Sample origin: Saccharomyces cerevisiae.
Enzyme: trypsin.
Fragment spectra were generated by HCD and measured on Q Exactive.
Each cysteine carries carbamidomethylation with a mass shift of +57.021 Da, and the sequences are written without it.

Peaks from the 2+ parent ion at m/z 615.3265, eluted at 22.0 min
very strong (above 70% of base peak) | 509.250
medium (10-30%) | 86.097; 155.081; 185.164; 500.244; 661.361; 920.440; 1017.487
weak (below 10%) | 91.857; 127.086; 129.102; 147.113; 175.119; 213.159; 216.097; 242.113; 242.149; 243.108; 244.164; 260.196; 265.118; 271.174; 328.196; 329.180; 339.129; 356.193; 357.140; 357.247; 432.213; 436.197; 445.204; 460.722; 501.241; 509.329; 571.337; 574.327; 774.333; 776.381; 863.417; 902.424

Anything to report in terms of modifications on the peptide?
None.

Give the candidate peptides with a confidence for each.
LVPGSDSSSRPK 99%

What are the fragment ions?
y10++ at 509.250, a2 at 185.164, y9 at 920.440, y10 at 1017.487, y6 at 661.361, y10-H2O++ at 500.244, int(PG) at 155.081, immonium L/I at 86.097, y8 at 863.417, y1-H2O at 129.102, int(PGSD) at 357.140, b2 at 213.159, y9++ at 460.722, y7 at 776.381, y5 at 574.327, y1 at 147.113, int(PGS) at 242.113, y9-H2O at 902.424, int(PG-CO) at 127.086, y8++ at 432.213, y2 at 244.164